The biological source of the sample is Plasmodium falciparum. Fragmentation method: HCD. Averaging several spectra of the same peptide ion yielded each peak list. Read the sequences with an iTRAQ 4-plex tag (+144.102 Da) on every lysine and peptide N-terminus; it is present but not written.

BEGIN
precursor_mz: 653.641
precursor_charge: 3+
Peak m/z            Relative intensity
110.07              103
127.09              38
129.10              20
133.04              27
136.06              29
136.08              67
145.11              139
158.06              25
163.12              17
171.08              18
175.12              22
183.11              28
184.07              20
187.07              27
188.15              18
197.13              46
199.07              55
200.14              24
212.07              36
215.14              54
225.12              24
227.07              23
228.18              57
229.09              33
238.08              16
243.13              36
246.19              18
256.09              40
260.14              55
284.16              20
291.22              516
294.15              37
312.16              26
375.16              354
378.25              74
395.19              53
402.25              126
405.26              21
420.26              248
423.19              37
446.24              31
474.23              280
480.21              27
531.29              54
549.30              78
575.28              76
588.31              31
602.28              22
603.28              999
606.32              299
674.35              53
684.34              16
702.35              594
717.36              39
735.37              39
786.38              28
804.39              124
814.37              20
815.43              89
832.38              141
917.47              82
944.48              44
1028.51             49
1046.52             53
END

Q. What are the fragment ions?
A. 291.22 (y1+), 420.26 (y2+), 549.30 (y3+), 606.32 (y4+), 735.37 (y5+), 260.14 (b1+), 375.16 (b2+), 474.23 (b3+), 603.28 (b4+), 702.35 (b5+), 815.43 (b6+), 944.48 (b7+), 402.25 (y2-H2O+), 531.29 (y3-H2O+), 588.31 (y4-H2O+), 717.36 (y5-H2O+), 804.39 (y6-H3PO4+), 917.47 (y7-H3PO4+), 1046.52 (y8-H3PO4+), 684.34 (b5-H2O+), 446.24 (a3+), 575.28 (a4+), 674.35 (a5+), 187.07 (EG internal), 215.14 (IE-CO internal), 225.12 (IE-H2O internal), 243.13 (IE internal), 145.11 (intact tag)

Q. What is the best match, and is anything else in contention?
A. DDVEVIEIS[Phospho]EGEEK
Certainty: almost certain
Competing matches: none found

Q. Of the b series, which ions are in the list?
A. b1, b2, b3, b4, b5, b6 and b7.

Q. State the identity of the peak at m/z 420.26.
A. The peak at m/z 420.26 comes from y2+, that is, the last 2 residues (EK), charge 1+.